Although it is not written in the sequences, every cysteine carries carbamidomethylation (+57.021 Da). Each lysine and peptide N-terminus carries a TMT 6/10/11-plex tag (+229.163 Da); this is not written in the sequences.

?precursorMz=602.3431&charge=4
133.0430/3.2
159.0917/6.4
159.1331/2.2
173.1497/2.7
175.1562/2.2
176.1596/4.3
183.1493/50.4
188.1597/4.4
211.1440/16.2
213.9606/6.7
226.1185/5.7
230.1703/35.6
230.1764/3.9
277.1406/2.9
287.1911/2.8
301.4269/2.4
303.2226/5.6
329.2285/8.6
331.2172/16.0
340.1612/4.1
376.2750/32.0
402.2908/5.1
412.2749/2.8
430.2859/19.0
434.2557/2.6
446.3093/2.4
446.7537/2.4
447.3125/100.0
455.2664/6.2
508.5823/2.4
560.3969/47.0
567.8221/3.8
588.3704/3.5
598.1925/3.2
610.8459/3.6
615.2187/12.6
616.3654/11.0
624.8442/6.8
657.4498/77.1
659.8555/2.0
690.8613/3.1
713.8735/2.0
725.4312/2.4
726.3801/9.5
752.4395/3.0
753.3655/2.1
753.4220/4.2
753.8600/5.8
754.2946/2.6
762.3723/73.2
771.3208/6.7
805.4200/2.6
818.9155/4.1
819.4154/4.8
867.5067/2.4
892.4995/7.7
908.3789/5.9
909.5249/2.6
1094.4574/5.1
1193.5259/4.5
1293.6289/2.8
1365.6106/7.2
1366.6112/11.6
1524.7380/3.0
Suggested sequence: TVWHRPQNCDIIPLAK
Match probability: 99%
Not ruled out: none in contention
Chemical formula: C103[13C]8H178N28[15N]2O27S | Calculated mass: 2405.3408 Da | Explained intensity: 83% | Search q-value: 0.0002 | From protein: Rho GTPase-activating protein 39 (Arhgap39, P59281) | Organism: Mus musculus | Measured neutral mass: 2405.343 Da | Residues the ladder does not order: P6-Q7, C9-D10
Peaks accounted for:
376.2750 y1 +K
447.3125 y2 +A
560.3969 y3 +L
657.4498 y4 +P
329.2285 y4²⁺
331.2172 b1 +T
430.2859 b2 +V
616.3654 b3 +W
753.4220 b4 +H
909.5249 b5 +R
455.2664 b5²⁺
567.8221 b7²⁺ +PQ
624.8442 b8²⁺ +N
762.3723 b10²⁺ +CD
508.5823 b10³⁺
818.9155 b11²⁺ +I
412.2749 b2-H2O
892.4995 b5-NH3
446.7537 b5-NH3²⁺
753.3655 b10-H2O²⁺
753.8600 b10-NH3²⁺
303.2226 a1
402.2908 a2
588.3704 a3
725.4312 a4
183.1493 int IP-CO
211.1440 int IP
226.1185 int PQ
340.1612 int PQN
615.2187 int PQNCD
133.0430 Imm-C(cam)
159.0917 Imm-W
230.1703 tag ion
819.4154 b11²⁺ iso1

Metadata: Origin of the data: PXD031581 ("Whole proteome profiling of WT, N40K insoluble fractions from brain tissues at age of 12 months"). organism=Mus musculus. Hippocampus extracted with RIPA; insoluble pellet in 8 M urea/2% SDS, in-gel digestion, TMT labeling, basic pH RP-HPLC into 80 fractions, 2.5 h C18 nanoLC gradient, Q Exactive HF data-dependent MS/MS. The sample: run type: fraction series; material: hippocampus; time: 12 months of age; extract: RIPA-insoluble fraction (8 M urea, 2% SDS); tmt mix: wild type and N40K transgenic; fraction: 25. Proteolysis: trypsin. The instrument was Q Exactive HF, and the fragmentation method was HCD.